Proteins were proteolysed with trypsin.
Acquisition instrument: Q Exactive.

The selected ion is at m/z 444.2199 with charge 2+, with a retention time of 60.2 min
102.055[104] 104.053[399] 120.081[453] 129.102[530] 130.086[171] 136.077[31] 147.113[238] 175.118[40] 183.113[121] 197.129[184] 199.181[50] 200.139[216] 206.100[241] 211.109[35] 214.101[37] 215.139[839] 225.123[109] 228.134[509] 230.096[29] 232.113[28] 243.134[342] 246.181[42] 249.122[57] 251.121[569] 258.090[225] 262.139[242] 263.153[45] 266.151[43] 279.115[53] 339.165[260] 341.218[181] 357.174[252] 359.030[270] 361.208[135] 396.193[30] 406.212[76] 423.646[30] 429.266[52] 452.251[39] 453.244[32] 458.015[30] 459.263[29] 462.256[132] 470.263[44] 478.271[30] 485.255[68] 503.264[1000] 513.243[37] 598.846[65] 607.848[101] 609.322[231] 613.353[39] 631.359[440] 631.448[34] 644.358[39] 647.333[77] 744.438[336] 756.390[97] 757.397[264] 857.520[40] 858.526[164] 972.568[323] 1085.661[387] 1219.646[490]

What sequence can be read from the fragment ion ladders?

Precursor at m/z 444.2199 and 2+, hence neutral mass 886.425 Da.

y-ion ladder, read starting at the C-terminus, from H2O plus a proton (19.018):
y1 147.113: +128.095 = K
y2 262.139: +115.026 = D
y3 361.208: +99.069 = V
y4 462.256: +101.048 = T
y5 609.322: +147.066 = F
y6 756.390: +147.068 = F
From the last y ion up to MH+: 131.04 = M

The peptide MFFTVDK is the match, with a theoretical mass of 886.426 Da.

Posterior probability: 99%
Assigned peaks: Imm-M at 104.053 | Imm-F at 120.081 | y1-H2O at 129.102 | y1-NH3 at 130.086 | y1 at 147.113 | a2 at 251.121 | y2 at 262.139 | b2 at 279.115 | y3 at 361.208 | int. FFT at 396.193 | y4 at 462.256 | y5 at 609.322 | y6 at 756.390
Probably co-isolated: LELNLIKPC[+57.0215]VK/3 at m/z 442.93, with b2 at 243.134 | y2 at 246.181 | y3 at 406.212 | b4 at 470.263 | y4 at 503.264 | y5 at 631.359 | y6 at 744.438